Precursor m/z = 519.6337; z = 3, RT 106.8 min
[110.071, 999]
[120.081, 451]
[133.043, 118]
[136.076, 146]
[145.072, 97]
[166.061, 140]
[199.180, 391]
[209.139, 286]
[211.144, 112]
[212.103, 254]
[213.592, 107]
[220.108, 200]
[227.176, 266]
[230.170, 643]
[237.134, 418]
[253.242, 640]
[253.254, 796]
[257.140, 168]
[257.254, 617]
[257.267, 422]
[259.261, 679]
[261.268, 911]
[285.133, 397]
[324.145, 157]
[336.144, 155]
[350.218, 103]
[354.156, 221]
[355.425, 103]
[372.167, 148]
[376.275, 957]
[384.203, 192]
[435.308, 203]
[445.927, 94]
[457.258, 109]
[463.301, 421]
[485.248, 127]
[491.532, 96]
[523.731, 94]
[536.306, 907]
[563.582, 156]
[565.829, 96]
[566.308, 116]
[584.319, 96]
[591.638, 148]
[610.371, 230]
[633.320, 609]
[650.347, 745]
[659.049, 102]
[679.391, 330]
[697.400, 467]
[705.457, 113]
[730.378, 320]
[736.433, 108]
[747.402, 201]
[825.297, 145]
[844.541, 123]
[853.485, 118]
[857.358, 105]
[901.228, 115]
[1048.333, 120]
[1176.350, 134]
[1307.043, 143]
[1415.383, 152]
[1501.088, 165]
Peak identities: y1 +K(+229.16) 376.275 | y2 +C(+57.02) 536.306 | y3 +N 650.347 | y4 +P 747.402 | b2 +II 227.176 | b4 +VH 463.301 | b5 +F 610.371 | b6 +S 697.400 | y3-NH3 633.320 | y4-NH3 730.378 | b6-H2O 679.391 | a2 199.180 | a4 435.308 | int. IVH 350.218 | int. HFS-H2O 354.156 | int. HFS 372.167 | int. VHF 384.203 | int. HFSL 485.248 | H immonium 110.071 | F immonium 120.081 | C(cam) immonium 133.043 | tag ion 230.170
Best match: IIVHFSLPNC(+57.02)K(+229.16)
Probability: 99%
Other contenders: none found
Mods: carbamidomethylation on C10 and a TMT 6/10/11-plex tag on K11
Chemical formula: C69[13C]4H118N17[15N]O17S
Error: +2.9 ppm
Matched intensity: 49%
Cleavages seen: 8 of 10
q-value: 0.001
Source protein: Uncharacterized protein (MGAL_10B025067, A0A8B6BG36)
Taxon: Mytilus galloprovincialis
Precursor neutral mass: 1555.879 Da
Residues whose order the peaks leave open: V3-H4

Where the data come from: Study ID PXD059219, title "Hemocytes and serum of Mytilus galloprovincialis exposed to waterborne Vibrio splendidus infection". The sample comes from Mytilus galloprovincialis. Experimental condition: run type: fraction series; material: hemocytes; tmt mix: 5 control and 5 Vibrio splendidus infected pools; fraction: high pH fraction 7. Peptides were generated by digestion with trypsin. Instrument for these spectra: LTQ Orbitrap Elite.